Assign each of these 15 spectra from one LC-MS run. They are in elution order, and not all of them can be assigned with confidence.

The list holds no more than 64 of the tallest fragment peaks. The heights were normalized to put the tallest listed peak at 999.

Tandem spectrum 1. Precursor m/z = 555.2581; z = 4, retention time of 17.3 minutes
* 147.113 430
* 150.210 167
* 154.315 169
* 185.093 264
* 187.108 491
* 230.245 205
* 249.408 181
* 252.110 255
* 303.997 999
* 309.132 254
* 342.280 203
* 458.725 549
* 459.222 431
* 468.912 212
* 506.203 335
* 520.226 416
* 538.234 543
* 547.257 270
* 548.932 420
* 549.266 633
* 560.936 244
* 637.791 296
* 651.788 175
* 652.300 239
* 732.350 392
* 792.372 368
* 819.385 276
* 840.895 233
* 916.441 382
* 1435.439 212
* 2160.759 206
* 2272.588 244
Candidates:
1. GGHGAASPSEK[+58.0055]GAHPSGGADDVAK	35%
Peak annotations:
y10++ 458.725
b7 538.234
y1 147.113
b7-H2O 520.226
y8 732.350
y10 916.441
y16++ 792.372
y9 819.385
int SP 185.093
b3 252.110
b4 309.132
y17+++ 560.936
y17++ 840.895
b14++ 651.788

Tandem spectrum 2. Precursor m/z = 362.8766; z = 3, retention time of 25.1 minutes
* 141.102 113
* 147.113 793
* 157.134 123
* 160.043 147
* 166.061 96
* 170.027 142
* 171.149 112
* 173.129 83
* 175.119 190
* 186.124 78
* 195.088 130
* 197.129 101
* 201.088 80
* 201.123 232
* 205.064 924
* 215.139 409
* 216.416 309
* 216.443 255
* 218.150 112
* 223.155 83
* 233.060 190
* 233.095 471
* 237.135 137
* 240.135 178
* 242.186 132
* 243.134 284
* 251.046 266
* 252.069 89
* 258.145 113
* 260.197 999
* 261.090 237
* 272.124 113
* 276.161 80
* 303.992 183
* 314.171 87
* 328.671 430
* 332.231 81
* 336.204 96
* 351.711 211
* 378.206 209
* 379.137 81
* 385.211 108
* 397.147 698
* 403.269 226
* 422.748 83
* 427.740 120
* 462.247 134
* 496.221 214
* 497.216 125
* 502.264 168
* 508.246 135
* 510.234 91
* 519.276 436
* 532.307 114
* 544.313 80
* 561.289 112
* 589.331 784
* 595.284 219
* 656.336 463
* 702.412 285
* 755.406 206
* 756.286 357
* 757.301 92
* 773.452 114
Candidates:
1. LEAALGEAK[+57.0215]K	90%
Formula: C47H83N13O16
Matched intensity: 27%
Peak annotations:
y1 147.113
y5 589.331
a2 215.139
y6 702.412
b2 243.134
y3 403.269
y6++ 351.711
b9-NH3++ 462.247
y7 773.452
y4 532.307
int EAA 272.124
y4-NH3++ 258.145
b4 385.211
b3 314.171
y8++ 422.748
y2 332.231

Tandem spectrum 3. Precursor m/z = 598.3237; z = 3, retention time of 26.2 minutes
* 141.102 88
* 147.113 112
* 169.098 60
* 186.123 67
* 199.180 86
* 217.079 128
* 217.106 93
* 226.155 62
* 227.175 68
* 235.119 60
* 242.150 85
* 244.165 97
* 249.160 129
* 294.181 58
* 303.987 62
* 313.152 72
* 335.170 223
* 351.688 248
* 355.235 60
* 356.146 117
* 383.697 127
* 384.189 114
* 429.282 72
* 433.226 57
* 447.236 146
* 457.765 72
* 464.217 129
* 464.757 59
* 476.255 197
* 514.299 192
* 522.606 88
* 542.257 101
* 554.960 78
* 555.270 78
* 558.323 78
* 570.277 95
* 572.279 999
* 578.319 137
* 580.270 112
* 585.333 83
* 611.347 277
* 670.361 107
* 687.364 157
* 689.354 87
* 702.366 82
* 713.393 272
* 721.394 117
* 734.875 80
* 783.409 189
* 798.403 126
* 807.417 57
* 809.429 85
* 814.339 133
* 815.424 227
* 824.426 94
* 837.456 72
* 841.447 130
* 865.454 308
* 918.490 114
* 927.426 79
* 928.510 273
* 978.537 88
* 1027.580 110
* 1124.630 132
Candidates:
1. REATNPPVIQEEK[+57.0215]PK	75%
Peak annotations:
b5 572.279
b8 865.454
y10++ 611.347
y7 928.510
y6 815.424
b6++ 335.170
y8++ 514.299
y5 687.364
y9 1124.630
b7++ 383.697
y6-NH3 798.403
int ATNP 384.189
y1 147.113
y8 1027.580
y2 244.165
b9 978.537
int IQ 242.150
y4 558.323
int TNP 313.152
y3 429.282
a8 837.456
y2-H2O 226.155
y7++ 464.757
int PPV 294.181
b8++ 433.226

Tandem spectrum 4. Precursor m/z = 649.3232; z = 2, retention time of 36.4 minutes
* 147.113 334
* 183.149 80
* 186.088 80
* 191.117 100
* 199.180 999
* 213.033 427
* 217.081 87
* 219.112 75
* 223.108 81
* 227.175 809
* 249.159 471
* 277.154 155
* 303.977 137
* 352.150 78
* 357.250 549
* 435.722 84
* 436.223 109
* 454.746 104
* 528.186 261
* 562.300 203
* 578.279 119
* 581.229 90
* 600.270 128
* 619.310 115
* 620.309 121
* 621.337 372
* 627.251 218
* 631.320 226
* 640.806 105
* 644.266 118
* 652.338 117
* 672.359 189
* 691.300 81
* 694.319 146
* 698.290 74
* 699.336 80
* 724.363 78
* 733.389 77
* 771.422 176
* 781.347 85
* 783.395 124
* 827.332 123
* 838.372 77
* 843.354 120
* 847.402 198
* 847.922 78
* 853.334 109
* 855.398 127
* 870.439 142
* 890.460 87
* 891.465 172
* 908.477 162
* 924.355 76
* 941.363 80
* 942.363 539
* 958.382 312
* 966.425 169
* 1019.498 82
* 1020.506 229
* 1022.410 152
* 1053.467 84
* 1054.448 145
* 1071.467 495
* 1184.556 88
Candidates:
1. ILLDAQHESGQS	80%
Peak annotations:
a2 199.180
b2 227.175
y10 1071.467
y9 958.382
y10-NH3 1054.448
y8 843.354
y6 644.266
precursor-NH3++ 640.806
y11 1184.556
y2-NH3 217.081
y10-H2O 1053.467
y9-NH3 941.363

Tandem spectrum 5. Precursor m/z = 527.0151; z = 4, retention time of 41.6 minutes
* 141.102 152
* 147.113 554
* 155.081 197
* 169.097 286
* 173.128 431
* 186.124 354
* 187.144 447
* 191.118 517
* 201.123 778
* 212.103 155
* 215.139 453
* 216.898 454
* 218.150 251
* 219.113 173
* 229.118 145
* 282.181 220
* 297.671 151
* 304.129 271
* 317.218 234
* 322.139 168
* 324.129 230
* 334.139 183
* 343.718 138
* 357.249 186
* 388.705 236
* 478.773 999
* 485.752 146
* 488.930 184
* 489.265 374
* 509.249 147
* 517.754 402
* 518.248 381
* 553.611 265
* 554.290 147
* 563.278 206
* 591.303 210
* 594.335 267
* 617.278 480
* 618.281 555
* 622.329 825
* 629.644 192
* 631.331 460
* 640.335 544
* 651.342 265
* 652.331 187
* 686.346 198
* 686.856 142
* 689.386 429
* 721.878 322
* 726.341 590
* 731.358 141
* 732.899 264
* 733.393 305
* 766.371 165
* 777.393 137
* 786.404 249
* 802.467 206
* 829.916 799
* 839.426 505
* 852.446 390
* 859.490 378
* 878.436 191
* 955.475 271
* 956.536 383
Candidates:
1. FADLSEAANRN[+0.9840]NDALRQAK	35%
2. FADLSEAAN[+0.9840]RNNDALRQAK	30%
3. FADLSEAANRNN[+0.9840]DALRQAK	20%
4. FADLSEAANR[+0.9840]NNDALRQAK	5%
The doubt is over which residue is modified.
Peak annotations, taking the likeliest candidate:
y15++ 829.916
y2-NH3 201.123
y1 147.113
a2 191.118
y13++ 721.878
y15+++ 553.611
y2 218.150
y14++ 786.404
y16+++ 591.303
y12++ 686.346
y17+++ 629.644
b3 334.139
b2 219.113
y6++ 343.718
y14-H2O++ 777.393

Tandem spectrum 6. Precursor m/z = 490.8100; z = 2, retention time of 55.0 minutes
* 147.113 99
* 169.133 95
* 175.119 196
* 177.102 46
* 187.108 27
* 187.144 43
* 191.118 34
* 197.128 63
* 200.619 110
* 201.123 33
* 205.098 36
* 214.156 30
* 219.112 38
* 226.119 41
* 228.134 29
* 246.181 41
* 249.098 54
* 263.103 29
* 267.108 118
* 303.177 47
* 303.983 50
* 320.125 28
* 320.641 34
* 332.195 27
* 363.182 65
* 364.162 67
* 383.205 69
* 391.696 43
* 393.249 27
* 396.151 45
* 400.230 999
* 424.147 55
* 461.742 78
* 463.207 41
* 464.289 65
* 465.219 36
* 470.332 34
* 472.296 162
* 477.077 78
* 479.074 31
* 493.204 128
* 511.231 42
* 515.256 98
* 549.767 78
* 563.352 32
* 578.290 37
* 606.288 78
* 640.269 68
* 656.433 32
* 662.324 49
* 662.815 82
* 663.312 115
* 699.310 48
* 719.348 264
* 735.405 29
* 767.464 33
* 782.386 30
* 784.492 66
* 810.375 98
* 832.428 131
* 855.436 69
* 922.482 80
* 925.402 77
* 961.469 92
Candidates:
1. PVQVSPLIK	55%
Peak annotations:
y1 147.113
a2 169.133
y7 784.492
b2 197.128
y4 470.332
y7-NH3 767.464
y6 656.433

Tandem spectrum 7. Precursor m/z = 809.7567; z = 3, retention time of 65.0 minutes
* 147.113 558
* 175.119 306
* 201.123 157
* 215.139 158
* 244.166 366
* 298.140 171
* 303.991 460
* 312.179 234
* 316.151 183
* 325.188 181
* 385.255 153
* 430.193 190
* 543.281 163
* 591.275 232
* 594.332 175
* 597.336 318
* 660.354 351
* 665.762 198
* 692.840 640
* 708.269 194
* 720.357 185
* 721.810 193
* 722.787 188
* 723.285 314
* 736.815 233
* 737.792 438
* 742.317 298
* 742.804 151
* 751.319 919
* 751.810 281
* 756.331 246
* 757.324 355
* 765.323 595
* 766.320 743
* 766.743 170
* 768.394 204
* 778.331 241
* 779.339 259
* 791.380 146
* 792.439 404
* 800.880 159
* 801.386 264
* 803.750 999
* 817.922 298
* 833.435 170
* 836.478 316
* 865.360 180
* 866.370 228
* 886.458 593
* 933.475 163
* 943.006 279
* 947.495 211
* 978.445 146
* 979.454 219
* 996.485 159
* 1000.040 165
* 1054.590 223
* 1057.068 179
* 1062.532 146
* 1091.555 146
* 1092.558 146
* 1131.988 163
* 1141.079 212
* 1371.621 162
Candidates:
1. EK[+58.0055]NLLHVTDTGVGMTREELVK	40%
Peak annotations:
precursor-H2O+++ 803.750
y16++ 886.458
y1 147.113
y12++ 660.354
y15++ 817.922
y17++ 943.006
b20++ 1141.079
y14++ 768.394
b3 430.193
b2 316.151
b2-H2O 298.140
y20+++ 766.743
b4 543.281
b19++ 1091.555

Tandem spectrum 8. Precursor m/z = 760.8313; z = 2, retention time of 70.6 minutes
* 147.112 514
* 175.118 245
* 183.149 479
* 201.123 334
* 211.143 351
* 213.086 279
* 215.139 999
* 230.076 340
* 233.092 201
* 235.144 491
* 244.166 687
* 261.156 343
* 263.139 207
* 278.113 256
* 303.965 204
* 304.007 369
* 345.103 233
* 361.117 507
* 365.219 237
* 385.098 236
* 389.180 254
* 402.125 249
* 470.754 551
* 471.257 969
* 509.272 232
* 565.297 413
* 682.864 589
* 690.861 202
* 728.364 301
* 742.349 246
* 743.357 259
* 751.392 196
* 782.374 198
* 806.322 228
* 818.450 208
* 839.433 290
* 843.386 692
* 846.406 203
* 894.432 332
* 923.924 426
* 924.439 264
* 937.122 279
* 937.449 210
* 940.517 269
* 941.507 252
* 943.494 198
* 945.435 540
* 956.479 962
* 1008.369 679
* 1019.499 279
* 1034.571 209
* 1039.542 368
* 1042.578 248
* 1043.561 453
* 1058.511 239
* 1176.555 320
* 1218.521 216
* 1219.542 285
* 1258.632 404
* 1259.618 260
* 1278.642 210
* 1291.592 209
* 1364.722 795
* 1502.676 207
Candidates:
1. NN[+0.9840]DGYIDYAEFAK	80%
2. N[+0.9840]NDGYIDYAEFAK	15%
The doubt is over which residue is modified.
Peak annotations, taking the likeliest candidate:
y8 956.479
y7 843.386
y1 147.112
y5 565.297
b2 230.076
y2-NH3 201.123
y10 1176.555
y6 728.364
b4 402.125
y3 365.219
b4-NH3 385.098
b3 345.103
y11 1291.592

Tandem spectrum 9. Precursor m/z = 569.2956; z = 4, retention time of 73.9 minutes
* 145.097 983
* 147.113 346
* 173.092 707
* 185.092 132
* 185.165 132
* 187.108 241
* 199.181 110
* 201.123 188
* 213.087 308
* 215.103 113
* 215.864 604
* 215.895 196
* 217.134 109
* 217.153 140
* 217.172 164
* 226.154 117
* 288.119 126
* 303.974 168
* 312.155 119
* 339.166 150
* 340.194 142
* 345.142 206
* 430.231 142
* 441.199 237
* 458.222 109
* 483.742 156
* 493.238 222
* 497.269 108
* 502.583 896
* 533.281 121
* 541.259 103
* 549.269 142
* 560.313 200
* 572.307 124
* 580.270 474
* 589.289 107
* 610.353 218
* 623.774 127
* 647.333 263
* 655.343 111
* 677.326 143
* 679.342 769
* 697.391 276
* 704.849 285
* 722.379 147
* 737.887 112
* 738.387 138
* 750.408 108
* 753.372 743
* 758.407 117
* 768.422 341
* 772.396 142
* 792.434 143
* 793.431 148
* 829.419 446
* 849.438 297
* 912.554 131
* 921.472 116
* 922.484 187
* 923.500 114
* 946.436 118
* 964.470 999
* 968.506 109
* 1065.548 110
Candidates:
1. GPKVDLSAPDVEVHGPDWNLK at M+1	99%
Formula: C102H157N27O32
Matched intensity: 35%
Peak annotations:
y13+++ 502.583
y13++ 753.372
y7 829.419
y1 147.113
b8 768.422
y12++ 704.849
b7 697.391
y11++ 647.333
int PDVE 441.199
b6 610.353
y4 560.313
y8++ 483.742
int PDVEVH 677.326
b7-H2O++ 340.194
y6 772.396
y9++ 533.281
int PDV 312.155
y9 1065.548
b8-H2O 750.408
b5 497.269
y10-NH3++ 589.289

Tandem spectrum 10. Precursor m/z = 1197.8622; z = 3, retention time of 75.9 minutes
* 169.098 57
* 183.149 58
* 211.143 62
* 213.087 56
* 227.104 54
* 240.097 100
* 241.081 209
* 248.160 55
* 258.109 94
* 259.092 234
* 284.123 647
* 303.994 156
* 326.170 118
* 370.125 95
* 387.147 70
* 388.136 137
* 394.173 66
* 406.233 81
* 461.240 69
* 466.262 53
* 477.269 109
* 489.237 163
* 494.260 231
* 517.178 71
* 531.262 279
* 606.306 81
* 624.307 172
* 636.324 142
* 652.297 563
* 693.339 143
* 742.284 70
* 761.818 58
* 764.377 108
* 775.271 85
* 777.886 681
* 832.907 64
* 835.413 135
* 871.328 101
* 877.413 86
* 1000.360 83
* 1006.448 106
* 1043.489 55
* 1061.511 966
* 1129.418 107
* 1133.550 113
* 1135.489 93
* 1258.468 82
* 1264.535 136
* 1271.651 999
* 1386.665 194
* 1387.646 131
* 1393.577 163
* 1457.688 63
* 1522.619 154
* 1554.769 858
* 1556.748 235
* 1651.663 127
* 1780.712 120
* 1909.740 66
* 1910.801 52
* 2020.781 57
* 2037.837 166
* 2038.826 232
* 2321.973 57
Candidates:
1. YPDLYPQEEEEEEEQPADPLEPAASEASATKE	55%
2. YPDLYPQEEEEEEEQPADPLPEAASEASATKE	15%
These differ by one swap of neighbours.
Peak annotations, taking the likeliest candidate:
y11 1061.511
int PAD 284.123
b5 652.297
y11++ 531.262
int PADPL 494.260
b4 489.237
b11 1393.577
b12 1522.619
int EEE 388.136
b10 1264.535
b13 1651.663
b14 1780.712
int PDL 326.170
b8 1006.448
int EEE-H2O 370.125
b9 1135.489
b7 877.413
y6 606.306
int EEEE 517.178
int PQEEEE 742.284
a4 461.240
y11-H2O 1043.489

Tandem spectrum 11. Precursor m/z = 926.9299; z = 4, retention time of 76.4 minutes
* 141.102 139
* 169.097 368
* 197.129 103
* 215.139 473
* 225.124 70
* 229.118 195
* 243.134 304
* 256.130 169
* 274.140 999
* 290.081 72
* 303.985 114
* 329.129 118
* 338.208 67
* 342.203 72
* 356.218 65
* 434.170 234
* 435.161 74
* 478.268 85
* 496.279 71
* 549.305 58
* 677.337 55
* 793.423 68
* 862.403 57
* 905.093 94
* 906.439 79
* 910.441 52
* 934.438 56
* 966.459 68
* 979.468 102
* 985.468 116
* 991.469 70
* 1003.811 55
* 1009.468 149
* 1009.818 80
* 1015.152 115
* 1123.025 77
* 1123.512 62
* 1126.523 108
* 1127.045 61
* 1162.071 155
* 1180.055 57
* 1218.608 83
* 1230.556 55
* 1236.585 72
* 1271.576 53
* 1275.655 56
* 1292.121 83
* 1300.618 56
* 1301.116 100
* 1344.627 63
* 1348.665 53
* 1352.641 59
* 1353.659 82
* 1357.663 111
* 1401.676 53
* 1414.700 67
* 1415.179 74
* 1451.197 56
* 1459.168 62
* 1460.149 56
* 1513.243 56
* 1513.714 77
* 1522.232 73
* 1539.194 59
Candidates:
1. EILGTAQSVGC[+57.0215]N[+0.9840]VDGRHPHDIIDDINSGAVEC[+57.0215]PAS	15%
2. EILGTAQSVGC[+57.0215]NVDGRHPHDIIDDIN[+0.9840]SGAVEC[+57.0215]PAS	10%
3. EILGTAQ[+0.9840]SVGC[+57.0215]NVDGRHPHDIIDDINSGAVEC[+57.0215]PAS	5%
The doubt is over which residue is modified.
Peak annotations, taking the likeliest candidate:
y3 274.140
a2 215.139
int PA 169.097
b2 243.134
y4 434.170
int DI 229.118
y3-H2O 256.130
int PA-CO 141.102
int C[+57.0215]PA 329.129
b29+++ 1015.152
b25++ 1357.663
b24++ 1301.116
b24-H2O++ 1292.121
b29-NH3++ 1513.714
b29++ 1522.232
int EC[+57.0215] 290.081
int DII 342.203
b5-H2O 496.279
b2-H2O 225.124
b28+++ 991.469
b3-H2O 338.208
b3 356.218
b25-H2O++ 1348.665

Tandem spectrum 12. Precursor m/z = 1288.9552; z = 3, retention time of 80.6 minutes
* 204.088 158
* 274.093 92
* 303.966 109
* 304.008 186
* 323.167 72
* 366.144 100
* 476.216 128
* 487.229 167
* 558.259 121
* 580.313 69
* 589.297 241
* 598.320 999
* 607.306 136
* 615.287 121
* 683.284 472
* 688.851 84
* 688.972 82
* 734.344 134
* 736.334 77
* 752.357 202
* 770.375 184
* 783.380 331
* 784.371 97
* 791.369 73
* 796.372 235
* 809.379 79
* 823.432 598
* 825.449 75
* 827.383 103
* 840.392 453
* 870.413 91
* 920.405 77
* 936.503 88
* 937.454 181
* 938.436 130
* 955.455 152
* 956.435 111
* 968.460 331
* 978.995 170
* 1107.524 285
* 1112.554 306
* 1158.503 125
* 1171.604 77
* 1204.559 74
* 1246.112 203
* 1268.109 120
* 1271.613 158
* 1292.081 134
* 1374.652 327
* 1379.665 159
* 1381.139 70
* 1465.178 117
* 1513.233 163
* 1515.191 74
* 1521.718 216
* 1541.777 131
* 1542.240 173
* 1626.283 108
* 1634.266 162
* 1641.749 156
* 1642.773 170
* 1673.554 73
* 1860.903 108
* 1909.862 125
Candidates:
1. GRTGDAGPAGPP[+15.9949]GPP[+15.9949]GP[+15.9949]PGPP[+15.9949]GPPSGGYDLSFLPQPPQEK	20%
2. GRTGDAGPAGPP[+15.9949]GPP[+15.9949]GPP[+15.9949]GP[+15.9949]PGPPSGGYDLSFLPQPPQEK	20%
The doubt is over which residue is modified.
Peak annotations, taking the likeliest candidate:
y5 598.320
y7 823.432
b10 840.392
b9 783.380
b16 1374.652
y21++ 1112.554
b13 1107.524
b33++ 1521.718
y24++ 1246.112
b11 937.454
y18++ 978.995
b5 487.229
y30++ 1513.233
b35++ 1634.266
y27++ 1379.665
b19 1641.749
b7 615.287
b6 558.259
b32++ 1465.178
b18-NH3++ 784.371
y8 936.503
b11-NH3 920.405
b14 1204.559
y5-H2O 580.313

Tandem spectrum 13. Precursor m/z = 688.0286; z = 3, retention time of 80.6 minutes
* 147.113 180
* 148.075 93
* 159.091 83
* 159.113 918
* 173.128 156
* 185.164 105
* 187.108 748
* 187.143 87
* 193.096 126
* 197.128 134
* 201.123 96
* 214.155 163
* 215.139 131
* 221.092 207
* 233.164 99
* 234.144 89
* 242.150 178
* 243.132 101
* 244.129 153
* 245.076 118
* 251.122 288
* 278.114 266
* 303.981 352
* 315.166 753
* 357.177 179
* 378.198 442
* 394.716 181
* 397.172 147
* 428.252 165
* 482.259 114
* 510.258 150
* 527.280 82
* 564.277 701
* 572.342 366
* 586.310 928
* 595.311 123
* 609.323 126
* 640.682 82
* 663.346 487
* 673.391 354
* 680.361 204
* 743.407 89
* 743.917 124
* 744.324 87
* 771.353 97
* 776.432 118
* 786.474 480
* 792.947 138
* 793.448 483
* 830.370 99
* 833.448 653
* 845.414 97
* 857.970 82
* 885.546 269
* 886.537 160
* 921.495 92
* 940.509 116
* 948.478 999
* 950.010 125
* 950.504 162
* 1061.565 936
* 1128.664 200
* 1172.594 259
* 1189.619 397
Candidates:
1. YGGAEVDELGK[+58.0055]VLTPTQVK	75%
Peak annotations:
y7 786.474
y5 572.342
y6 673.391
y8 885.546
b3 278.114
b2 221.092
y10 1128.664
y1 147.113
y18++ 13C 950.504
y14++ 792.947
a2 193.096
y18++ 950.010
y17++ 921.495
y13++ 743.407

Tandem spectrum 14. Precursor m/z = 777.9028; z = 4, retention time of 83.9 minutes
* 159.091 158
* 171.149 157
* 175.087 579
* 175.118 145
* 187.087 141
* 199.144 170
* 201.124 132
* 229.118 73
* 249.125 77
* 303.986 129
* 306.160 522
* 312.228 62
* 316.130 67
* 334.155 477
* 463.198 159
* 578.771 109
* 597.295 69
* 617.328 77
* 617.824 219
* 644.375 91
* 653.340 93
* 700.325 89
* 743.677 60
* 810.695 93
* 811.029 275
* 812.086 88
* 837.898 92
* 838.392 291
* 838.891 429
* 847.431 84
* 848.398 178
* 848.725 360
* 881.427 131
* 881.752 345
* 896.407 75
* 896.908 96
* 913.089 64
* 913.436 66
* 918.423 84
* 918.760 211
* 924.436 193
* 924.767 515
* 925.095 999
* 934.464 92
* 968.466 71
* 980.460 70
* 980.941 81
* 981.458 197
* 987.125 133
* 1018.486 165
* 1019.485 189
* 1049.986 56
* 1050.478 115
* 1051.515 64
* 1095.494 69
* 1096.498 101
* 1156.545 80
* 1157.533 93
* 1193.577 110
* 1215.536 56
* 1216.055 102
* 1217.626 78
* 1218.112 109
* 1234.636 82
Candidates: none found

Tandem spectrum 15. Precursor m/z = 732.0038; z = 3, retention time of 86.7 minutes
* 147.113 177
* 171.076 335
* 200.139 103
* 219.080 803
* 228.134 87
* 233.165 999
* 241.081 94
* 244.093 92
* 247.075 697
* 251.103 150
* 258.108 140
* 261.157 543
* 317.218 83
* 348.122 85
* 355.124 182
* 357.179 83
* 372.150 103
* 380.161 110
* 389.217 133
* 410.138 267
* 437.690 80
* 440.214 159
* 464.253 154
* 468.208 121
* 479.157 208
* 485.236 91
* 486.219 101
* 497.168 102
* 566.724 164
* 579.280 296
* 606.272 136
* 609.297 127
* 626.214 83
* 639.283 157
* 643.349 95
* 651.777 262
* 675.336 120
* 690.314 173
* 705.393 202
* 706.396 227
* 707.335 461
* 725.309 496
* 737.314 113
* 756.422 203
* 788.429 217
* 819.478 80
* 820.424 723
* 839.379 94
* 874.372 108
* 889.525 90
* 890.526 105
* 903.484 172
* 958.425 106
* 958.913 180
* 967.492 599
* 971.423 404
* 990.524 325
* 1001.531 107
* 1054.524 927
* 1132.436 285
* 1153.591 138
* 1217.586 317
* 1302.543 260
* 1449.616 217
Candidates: not identified

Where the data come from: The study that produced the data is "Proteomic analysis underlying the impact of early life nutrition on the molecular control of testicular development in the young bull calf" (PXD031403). The sample was obtained from Bos taurus. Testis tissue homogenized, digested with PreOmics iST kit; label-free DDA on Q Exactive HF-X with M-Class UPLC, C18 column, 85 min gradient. Experimental condition: material: testes parenchyma. Protein cleavage by trypsin. How were the ions fragmented? By HCD.